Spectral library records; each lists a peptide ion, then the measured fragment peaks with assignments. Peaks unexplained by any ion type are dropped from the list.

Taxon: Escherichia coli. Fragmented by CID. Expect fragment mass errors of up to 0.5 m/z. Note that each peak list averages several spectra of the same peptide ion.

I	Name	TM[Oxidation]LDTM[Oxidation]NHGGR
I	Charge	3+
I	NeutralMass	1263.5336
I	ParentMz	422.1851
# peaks
(249.10;7) b2+
(362.30;4) b3+
(394.90;26) y7++
(452.40;20) y8++
(499.80;9) y9-H2O++
(508.80;100) y9++
(582.30;8) y10++
Confidence: 0.99

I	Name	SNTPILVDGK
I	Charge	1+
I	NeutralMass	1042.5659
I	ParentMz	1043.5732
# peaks
(418.10;17) y4+
(495.10;10) b5-H2O+
(513.20;11) b5+ or y5-H2O+
(531.20;34) y5+
(608.30;49) b6-H2O+
(626.30;10) b6+ or y6-H2O+
(707.20;100) b7-H2O+
(723.40;16) y7-H2O+
(741.30;90) y7+
(822.20;47) b8-H2O+
(842.40;25) y8+
(1025.40;97) precursor-H2O+
Confidence: 0.99

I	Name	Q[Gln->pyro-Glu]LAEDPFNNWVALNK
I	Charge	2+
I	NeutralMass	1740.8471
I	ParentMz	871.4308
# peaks
(261.20;19) y2+
(374.30;22) y3+
(445.30;89) y4+
(446.30;15) y4+ M+1
(540.20;22) b5+
(544.40;29) y5+
(602.10;28) y10++
(659.60;46) y11++
(724.10;26) y12++
(730.40;20) y6+
(759.40;51) y13++
(784.20;13) b7+
(844.50;26) y7+
(845.50;12) y7+ M+1
(958.50;24) y8+
(959.50;10) y8+ M+1
(1012.40;18) b9+
(1185.50;11) y10-NH3+
(1198.40;49) b10+
(1199.50;25) b10+ M+1
(1202.50;77) y10+
(1203.60;40) y10+ M+1
(1280.40;17) b11-NH3+
(1297.40;100) b11+
(1298.40;55) b11+ M+1
(1317.60;39) y11+
(1318.60;23) y11+ M+1
(1368.40;43) b12+
(1369.40;25) b12+ M+1
(1481.40;82) b13+
(1482.50;53) b13+ M+1
Confidence: 0.99

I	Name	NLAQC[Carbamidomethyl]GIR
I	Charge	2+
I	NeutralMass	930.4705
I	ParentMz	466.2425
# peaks
(175.10;5) y1+
(200.20;21) a2+
(211.10;2) b2-NH3+
(228.10;23) b2+
(299.20;14) b3+
(345.40;5) y3+
(352.80;3) y6++
(409.40;8) y7++
(427.10;3) b4+
(457.50;30) precursor-H2O++
(505.20;14) y4+
(506.30;3) y4+ M+1
(587.20;2) b5+
(633.20;33) y5+
(634.30;8) y5+ M+1
(704.40;100) y6+
(705.40;22) y6+ M+1
(740.30;3) b7-NH3+
(757.20;4) b7+
(758.20;2) b7+ M+1
Confidence: 0.99